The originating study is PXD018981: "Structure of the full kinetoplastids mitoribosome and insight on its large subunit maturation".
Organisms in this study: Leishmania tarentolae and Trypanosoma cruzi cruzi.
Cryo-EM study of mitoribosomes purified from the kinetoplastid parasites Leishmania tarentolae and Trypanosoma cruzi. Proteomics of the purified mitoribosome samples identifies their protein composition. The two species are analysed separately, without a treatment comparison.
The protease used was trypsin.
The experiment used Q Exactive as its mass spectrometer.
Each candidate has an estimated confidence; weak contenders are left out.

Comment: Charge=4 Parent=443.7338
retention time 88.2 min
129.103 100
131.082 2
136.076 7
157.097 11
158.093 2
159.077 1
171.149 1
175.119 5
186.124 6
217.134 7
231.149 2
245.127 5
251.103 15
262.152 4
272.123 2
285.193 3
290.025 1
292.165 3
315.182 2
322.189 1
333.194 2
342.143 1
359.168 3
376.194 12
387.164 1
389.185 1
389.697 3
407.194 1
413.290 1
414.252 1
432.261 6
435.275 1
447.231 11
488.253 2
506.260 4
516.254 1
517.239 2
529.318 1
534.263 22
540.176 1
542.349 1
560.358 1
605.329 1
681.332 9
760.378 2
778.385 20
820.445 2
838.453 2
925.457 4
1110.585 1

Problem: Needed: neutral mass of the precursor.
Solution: The neutral mass is 1770.906 Da, from (m/z − 1.00728) × 4.

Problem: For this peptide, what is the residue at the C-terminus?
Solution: R (arginine).

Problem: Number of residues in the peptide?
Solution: Number of residues: 16.

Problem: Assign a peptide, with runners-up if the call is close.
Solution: GVDYKVGKFPFSANSR, 99%

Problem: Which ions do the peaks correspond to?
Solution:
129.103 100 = a2
131.082 2 = internal-SA-CO
136.076 7 = Imm-Y
157.097 11 = b2
158.093 2 = y1-NH3
159.077 1 = internal-SA
171.149 1 = unassigned
175.119 5 = y1
186.124 6 = internal-GK
217.134 7 = unassigned
231.149 2 = unassigned
245.127 5 = y2-NH3
251.103 15 = unassigned
262.152 4 = y2
272.123 2 = b3
285.193 3 = internal-KVG
290.025 1 = unassigned
292.165 3 = internal-YK
315.182 2 = unassigned
322.189 1 = unassigned
333.194 2 = internal-GKF
342.143 1 = unassigned
359.168 3 = y3-NH3
376.194 12 = y3
387.164 1 = unassigned
389.185 1 = unassigned
389.697 3 = y7++
407.194 1 = internal-DYK
413.290 1 = internal-KVGK
414.252 1 = unassigned
432.261 6 = internal-VGKF
435.275 1 = unassigned
447.231 11 = y4
488.253 2 = unassigned
506.260 4 = internal-VDYK
516.254 1 = y5-H2O
517.239 2 = y5-NH3
529.318 1 = unassigned
534.263 22 = y5
540.176 1 = unassigned
542.349 1 = unassigned
560.358 1 = unassigned
605.329 1 = y11++
681.332 9 = y6
760.378 2 = y7-H2O
778.385 20 = y7
820.445 2 = unassigned
838.453 2 = unassigned
925.457 4 = y8
1110.585 1 = unassigned

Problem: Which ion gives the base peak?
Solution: m/z 129.103 = a2; the first 2 residues (GV), charge 1+, minus CO.